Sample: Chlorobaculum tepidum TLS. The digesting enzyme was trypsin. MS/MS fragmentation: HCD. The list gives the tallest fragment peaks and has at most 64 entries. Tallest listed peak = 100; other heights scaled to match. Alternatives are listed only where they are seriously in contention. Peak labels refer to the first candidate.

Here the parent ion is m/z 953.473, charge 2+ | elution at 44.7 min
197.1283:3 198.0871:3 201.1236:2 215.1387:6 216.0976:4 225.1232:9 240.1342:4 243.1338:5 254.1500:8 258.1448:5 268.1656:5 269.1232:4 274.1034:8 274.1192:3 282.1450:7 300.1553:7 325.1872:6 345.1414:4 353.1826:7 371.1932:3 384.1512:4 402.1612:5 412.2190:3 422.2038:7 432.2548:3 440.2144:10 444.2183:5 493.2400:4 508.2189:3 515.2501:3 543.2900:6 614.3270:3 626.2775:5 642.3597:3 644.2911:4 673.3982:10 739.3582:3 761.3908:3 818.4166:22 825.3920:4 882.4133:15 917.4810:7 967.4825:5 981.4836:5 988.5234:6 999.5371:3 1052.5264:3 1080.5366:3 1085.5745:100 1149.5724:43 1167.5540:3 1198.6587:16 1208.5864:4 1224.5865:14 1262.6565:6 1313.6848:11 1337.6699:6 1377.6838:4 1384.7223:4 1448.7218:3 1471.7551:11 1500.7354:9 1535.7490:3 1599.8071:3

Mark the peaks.
198.0871: int. GAS-H2O; 215.1387: a2; 216.0976: int. GAS; 225.1232: b2-H2O; 243.1338: b2; 268.1656: int. PAV; 274.1034: int. SAD; 282.1450: b3-H2O; 300.1553: b3; 325.1872: int. PAVG; 345.1414: int. ASAD; 353.1826: b4-H2O; 371.1932: b4; 440.2144: b5-H2O; 444.2183: y4-CH4SO; 508.2189: y4; 543.2900: y5-CH4SO; 614.3270: y6-CH4SO; 626.2775: b7-H2O; 644.2911: b7; 739.3582: b8-H2O; 761.3908: y7-CH4SO; 818.4166: y8-CH4SO; 825.3920: y7; 882.4133: y8; 917.4810: y9-CH4SO; 981.4836: y9; 988.5234: y10-CH4SO; 1052.5264: y10; 1085.5745: y11-CH4SO; 1149.5724: y11; 1198.6587: y12-CH4SO; 1262.6565: y12; 1313.6848: y13-CH4SO; 1377.6838: y13; 1384.7223: y14-CH4SO; 1448.7218: y14; 1471.7551: y15-CH4SO; 1535.7490: y15; 1599.8071: y17-CH4SO

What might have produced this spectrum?
ELGASADLPAVGFAVGM(ox)ER, 0.99